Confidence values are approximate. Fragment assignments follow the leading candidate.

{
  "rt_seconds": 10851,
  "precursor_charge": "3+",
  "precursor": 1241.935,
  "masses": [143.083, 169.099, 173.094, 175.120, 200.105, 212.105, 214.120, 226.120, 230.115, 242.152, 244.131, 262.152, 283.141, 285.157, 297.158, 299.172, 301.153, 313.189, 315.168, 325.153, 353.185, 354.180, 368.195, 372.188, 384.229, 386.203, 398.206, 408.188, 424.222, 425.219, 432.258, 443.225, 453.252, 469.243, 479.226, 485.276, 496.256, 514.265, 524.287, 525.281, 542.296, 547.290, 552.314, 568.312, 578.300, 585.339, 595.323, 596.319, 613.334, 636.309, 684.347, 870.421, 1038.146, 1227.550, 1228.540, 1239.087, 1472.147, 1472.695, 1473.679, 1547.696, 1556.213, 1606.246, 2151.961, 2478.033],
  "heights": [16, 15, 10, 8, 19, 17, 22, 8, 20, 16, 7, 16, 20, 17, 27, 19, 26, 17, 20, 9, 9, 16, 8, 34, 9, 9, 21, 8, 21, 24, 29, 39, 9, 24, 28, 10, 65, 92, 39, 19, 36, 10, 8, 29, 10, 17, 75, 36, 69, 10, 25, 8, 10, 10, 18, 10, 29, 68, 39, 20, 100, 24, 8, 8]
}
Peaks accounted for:
175.120 → y1+
262.152 → y2+
432.258 → y4+
547.290 → y5+
684.347 → y6+
870.421 → y7+
1228.540 → y10+
143.083 → b2+
214.120 → b3+
315.168 → b4+
443.225 → b5+
514.265 → b6+
613.334 → b7+
297.158 → b4-H2O+
425.219 → b5-H2O+
496.256 → b6-H2O+
595.323 → b7-H2O+
585.339 → a7+
169.099 → int PA
173.094 → int AT
200.105 → int QA
212.105 → int PN
226.120 → int QP
230.115 → int TQ
242.152 → int QI
244.131 → int AAT
283.141 → int APN
299.172 → int QAV
301.153 → int ATQ
354.180 → int QQP
372.188 → int AATQ
636.309 → int PAPNQQ
Best candidate: AAATQAVPAPNQQPEVFC(+57.02)NQIFINN(+0.98)EWHDAVSR - 30%; alternatively AAATQAVPAPNQQPEVFC(+57.02)NQIFIN(+0.98)NEWHDAVSR - 30%; alternatively AAATQAVPAPNQQPEVFC(+57.02)N(+0.98)QIFINNEWHDAVSR - 10%; alternatively AAATQAVPAPN(+0.98)QQPEVFC(+57.02)NQIFINNEWHDAVSR - 5%

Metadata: The sample is from Homo sapiens. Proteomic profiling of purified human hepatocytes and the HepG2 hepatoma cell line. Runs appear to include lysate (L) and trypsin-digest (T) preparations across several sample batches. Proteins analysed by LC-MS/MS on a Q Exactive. Recorded for this sample: method: Q Exactive, LC-MS/MS. Fragmentation mode: HCD.